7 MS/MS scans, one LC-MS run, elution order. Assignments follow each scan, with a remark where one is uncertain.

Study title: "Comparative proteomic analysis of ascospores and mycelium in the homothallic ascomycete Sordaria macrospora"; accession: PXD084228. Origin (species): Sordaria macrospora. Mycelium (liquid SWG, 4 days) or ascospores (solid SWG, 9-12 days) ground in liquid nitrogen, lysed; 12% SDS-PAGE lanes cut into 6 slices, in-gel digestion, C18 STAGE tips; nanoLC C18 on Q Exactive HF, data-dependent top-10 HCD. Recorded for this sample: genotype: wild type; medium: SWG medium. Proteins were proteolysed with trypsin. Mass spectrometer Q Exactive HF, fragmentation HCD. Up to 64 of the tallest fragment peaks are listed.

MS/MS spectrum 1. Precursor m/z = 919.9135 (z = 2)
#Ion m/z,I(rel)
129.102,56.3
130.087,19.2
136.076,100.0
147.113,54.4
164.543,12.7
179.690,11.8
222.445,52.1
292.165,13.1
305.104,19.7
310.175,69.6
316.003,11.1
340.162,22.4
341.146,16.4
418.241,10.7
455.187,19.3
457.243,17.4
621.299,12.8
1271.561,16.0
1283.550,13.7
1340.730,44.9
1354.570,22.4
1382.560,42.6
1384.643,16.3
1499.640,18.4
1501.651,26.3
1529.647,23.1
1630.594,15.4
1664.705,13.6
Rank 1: NPQDITQEEYAAFYK with a sodium ion in place of a proton (+21.982 Da); the site is not settled
Match probability: 40%
Measured neutral mass: 1837.812 Da
Fragment assignments: 129.102 [y1-H2O] | 130.087 [y1-NH3] | 136.076 [Imm-Y] | 147.113 [y1] | 292.165 [y2-H2O] | 310.175 [y2] | 340.162 [b3] | 341.146 [internal PQD] | 455.187 [b4] | 457.243 [y3] | 1271.561 [y10] | 1382.560 [b12] | 1384.643 [y11] | 1501.651 [a13] | 1529.647 [b13]

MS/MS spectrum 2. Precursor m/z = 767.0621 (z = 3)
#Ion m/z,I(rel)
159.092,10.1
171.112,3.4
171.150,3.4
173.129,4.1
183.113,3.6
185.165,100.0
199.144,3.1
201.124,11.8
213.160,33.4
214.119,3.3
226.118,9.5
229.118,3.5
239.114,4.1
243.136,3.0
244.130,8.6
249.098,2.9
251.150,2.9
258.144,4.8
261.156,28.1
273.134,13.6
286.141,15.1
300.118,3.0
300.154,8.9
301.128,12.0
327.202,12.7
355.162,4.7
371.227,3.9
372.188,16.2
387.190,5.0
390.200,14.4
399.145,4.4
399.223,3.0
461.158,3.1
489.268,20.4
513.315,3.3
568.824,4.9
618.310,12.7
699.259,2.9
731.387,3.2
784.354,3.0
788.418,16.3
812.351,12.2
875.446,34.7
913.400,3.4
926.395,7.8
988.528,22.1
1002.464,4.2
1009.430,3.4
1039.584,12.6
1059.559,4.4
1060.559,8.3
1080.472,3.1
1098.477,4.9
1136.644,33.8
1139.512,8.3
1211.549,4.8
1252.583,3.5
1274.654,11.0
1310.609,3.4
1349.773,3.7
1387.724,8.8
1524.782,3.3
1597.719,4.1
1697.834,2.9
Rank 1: LVNWC(+57.02)THLNTALSGLEVENK with an M+1 precursor
Match probability: 98%
Modifications: carbamidomethylation on C5; Monoisotopic mass: 2297.1474 Da; Measured neutral mass: 2298.164 Da (M+1 peak)
Fragment assignments: 159.092 [Imm-W] | 171.112 [internal GL] | 173.129 [internal LS-CO] | 183.113 [internal LS-H2O] | 185.165 [a2] | 201.124 [internal LS] | 213.160 [b2] | 214.119 [internal VN] | 229.118 [internal EV] | 239.114 [internal TH] | 244.130 [y2-NH3] | 251.150 [internal HL] | 258.144 [internal LSG] | 261.156 [y2] | 273.134 [internal NW-CO] | 300.154 [internal GLE] | 301.128 [internal NW] | 327.202 [b3] | 371.227 [internal LSGL] | 372.188 [y3-H2O] | 390.200 [y3] | 399.145 [internal C(+57.02)TH] | 399.223 [internal GLEV] | 461.158 [internal NWC(+57.02)] | 489.268 [y4] | 618.310 [y5] | 731.387 [y6] | 788.418 [y7] | 875.446 [y8] | 988.528 [y9] | 1059.559 [y10] | 1060.559 [y10 isotope] | 1274.654 [y12] | 1310.609 [b11] | 1387.724 [y13] | 1524.782 [y14]

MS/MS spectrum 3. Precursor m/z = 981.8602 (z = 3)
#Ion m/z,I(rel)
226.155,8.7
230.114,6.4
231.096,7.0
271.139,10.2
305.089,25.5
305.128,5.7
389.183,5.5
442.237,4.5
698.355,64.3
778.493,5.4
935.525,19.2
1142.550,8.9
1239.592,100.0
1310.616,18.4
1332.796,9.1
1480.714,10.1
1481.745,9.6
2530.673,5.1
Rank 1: AQAPKPITQIATEIGLAPSEVEPYGAYK with an M+1 precursor
Match probability: 90%
Modifications: none; Monoisotopic mass: 2941.5437 Da; Measured neutral mass: 2942.559 Da (M+1 peak)
Fragment assignments: 226.155 [internal PK] | 230.114 [internal TQ] | 231.096 [internal TE] | 271.139 [b3] | 389.183 [internal PYGA] | 698.355 [y6] | 935.525 [b9] | 1142.550 [y10] | 1239.592 [y11] | 1310.616 [y12] | 1480.714 [y14]

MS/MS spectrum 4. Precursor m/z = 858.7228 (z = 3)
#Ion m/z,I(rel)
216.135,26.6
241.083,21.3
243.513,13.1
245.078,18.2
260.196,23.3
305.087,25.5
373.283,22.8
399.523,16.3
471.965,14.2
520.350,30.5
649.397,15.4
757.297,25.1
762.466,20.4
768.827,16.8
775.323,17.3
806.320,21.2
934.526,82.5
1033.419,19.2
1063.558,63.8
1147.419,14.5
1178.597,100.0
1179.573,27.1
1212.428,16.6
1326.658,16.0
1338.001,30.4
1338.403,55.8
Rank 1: EESKGEDEENTFDEGDLEFLLK with an M+1 precursor
Match probability: 85%
Modifications: none; Monoisotopic mass: 2572.1341 Da; Measured neutral mass: 2573.147 Da (M+1 peak)
Fragment assignments: 216.135 [internal SK] | 241.083 [b2-H2O] | 245.078 [internal ED] | 260.196 [y2] | 373.283 [y3] | 520.350 [y4] | 649.397 [y5] | 757.297 [b7-H2O] | 762.466 [y6] | 775.323 [b7] | 934.526 [y8] | 1063.558 [y9] | 1147.419 [b10] | 1178.597 [y10]

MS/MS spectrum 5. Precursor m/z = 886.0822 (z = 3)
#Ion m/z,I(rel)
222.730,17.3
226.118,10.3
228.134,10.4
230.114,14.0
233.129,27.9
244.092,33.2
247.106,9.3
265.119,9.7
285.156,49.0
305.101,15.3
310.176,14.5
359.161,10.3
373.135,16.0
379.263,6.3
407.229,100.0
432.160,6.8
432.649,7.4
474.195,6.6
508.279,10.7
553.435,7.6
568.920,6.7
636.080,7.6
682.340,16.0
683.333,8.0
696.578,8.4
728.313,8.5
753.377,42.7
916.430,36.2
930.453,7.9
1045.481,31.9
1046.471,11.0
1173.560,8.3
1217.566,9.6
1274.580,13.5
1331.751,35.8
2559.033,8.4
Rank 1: NGLFDQSVLNEYTQEYASSTPYK with an M+2 precursor
Match probability: 85%
Could also be: NGLFDQSVLN(+0.98)EYTQEYASSTPYK with an M+1 precursor, probability 10%
The 1 Da shift has two readings: isotope or deamidation.
Modifications: none; Monoisotopic mass: 2653.2184 Da; Measured neutral mass: 2655.225 Da (M+2 peak)
Fragment assignments (best match): 228.134 [internal LN] | 230.114 [internal TQ] | 244.092 [internal DQ] | 247.106 [internal YT-H2O] | 265.119 [internal YT] | 285.156 [b3] | 310.176 [y2] | 407.229 [y3] | 508.279 [y4] | 682.340 [y6] | 753.377 [y7] | 916.430 [y8] | 1045.481 [y9] | 1173.560 [y10] | 1217.566 [b11] | 1274.580 [y11]

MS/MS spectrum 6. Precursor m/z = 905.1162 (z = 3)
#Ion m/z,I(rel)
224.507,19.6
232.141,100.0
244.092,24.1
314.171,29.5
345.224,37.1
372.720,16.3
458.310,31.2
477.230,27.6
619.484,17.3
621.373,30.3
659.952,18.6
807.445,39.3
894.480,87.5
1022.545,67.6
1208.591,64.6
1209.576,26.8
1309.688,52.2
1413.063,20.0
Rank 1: AIEYLNQSVAADQTDAQSWYLLGR with an M+1 precursor
Match probability: 80%
Could also be: AIEYLN(+0.98)QSVAADQTDAQSWYLLGR, probability 5%
The 1 Da shift has two readings: isotope or deamidation.
Measured neutral mass: 2712.327 Da (M+1 peak)
Fragment assignments (best match): 232.141 [y2] | 244.092 [internal DQ] | 314.171 [b3] | 345.224 [y3] | 458.310 [y4] | 477.230 [b4] | 621.373 [y5] | 807.445 [y6] | 894.480 [y7] | 1022.545 [y8] | 1208.591 [y10]

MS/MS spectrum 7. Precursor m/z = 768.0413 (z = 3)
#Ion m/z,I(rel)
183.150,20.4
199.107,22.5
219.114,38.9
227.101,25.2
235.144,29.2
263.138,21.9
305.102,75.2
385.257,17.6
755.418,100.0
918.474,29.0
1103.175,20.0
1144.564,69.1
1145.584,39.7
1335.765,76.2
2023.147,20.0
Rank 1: YVAFVDPSNYPEYPSWPLR with an M+2 precursor
Match probability: 80%
Could also be: YVAFVDPSN(+0.98)YPEYPSWPLR with an M+1 precursor, probability 10%
The 1 Da shift has two readings: isotope or deamidation.
Measured neutral mass: 2301.102 Da (M+2 peak)
Fragment assignments (best match): 199.107 [internal PE-CO] | 219.114 [internal AF] | 227.101 [internal PE] | 235.144 [a2] | 263.138 [b2] | 385.257 [y3] | 755.418 [y6] | 918.474 [y7] | 1144.564 [y9]